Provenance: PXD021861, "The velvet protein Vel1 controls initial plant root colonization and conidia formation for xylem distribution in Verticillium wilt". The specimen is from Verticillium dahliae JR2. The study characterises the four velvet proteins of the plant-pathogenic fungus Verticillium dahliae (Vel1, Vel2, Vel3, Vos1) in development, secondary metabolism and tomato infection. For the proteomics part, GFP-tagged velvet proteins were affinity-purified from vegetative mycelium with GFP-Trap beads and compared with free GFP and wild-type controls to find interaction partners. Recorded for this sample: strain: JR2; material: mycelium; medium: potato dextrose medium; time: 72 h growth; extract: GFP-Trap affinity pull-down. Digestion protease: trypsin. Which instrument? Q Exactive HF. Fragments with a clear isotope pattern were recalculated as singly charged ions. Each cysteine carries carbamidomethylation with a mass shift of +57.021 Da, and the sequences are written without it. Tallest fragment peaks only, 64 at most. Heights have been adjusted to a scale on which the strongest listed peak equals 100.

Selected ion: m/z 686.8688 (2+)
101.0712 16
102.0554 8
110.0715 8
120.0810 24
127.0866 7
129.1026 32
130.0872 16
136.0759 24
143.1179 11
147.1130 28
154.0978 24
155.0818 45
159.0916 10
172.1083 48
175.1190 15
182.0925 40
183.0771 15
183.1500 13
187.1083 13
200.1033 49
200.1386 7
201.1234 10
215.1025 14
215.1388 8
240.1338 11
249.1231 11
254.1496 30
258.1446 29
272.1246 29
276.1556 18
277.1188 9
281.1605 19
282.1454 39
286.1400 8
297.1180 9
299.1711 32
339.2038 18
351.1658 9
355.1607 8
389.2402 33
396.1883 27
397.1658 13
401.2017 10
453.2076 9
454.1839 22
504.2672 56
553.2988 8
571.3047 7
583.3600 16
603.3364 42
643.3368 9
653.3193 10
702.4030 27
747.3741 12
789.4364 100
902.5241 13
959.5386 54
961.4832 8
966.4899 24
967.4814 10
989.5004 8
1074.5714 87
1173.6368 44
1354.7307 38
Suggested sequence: QAVDGLSVVDLEK
Conf.: near certain, 99%
Modifications: none; Bonds covered: 11 of 12; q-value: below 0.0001; Measured neutral mass: 1371.723 Da; Order not shown by the fragments: Q1-A2
Assignments: 147.1130 -> y1 | 276.1556 -> y2 | 389.2402 -> y3 | 504.2672 -> y4 | 603.3364 -> y5 | 702.4030 -> y6 | 789.4364 -> y7 | 902.5241 -> y8 | 959.5386 -> y9 | 1074.5714 -> y10 | 1173.6368 -> y11 | 200.1033 -> b2 | 299.1711 -> b3 | 129.1026 -> y1-H2O | 130.0872 -> y1-NH3 | 258.1446 -> y2-H2O | 182.0925 -> b2-H2O | 183.0771 -> b2-NH3 | 281.1605 -> b3-H2O | 282.1454 -> b3-NH3 | 396.1883 -> b4-H2O | 453.2076 -> b5-H2O | 966.4899 -> b10-H2O | 967.4814 -> b10-NH3 | 101.0712 -> a1 | 172.1083 -> a2 | 187.1083 -> SV internal | 201.1234 -> LS internal | 215.1025 -> VD internal | 272.1246 -> VDG internal | 286.1400 -> AVD internal | 401.2017 -> SVVD internal | 102.0554 -> imm. E